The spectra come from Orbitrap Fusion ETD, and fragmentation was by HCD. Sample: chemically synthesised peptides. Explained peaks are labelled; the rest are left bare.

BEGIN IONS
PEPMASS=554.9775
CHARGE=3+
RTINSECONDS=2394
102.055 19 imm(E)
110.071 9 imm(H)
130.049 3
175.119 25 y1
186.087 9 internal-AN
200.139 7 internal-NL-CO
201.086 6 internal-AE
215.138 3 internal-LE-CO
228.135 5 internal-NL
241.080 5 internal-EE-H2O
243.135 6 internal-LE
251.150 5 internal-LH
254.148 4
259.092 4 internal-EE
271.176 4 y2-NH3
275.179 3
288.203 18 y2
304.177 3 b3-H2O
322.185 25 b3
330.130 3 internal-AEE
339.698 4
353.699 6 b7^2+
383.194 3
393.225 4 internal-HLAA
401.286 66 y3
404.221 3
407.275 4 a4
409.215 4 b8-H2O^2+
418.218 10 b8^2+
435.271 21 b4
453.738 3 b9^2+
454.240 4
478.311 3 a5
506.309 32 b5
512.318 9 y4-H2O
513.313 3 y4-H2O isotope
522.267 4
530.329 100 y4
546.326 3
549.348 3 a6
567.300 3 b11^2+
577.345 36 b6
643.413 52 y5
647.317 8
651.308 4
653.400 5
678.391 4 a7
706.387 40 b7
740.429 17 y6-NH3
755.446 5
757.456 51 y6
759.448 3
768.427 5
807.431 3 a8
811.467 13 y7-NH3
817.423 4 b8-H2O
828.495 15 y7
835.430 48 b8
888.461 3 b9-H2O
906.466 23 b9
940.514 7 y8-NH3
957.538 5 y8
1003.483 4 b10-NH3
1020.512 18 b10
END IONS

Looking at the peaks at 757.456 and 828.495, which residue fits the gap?
gap=71.039; residue=alanine (A); residue mass=71.037

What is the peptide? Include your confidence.
ALHLAAEEANLELIR
Conf.: 0.99
Alternative assignments: none close

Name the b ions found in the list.
b3, b4, b5, b6, b7, b8, b9, b10 and b11.

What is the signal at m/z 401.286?
m/z 401.286 is y3: the last 3 residues (LIR), charge 1+.

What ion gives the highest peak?
Ion: y4. m/z: 530.329. Corresponds to the last 4 residues (ELIR), charge 1+.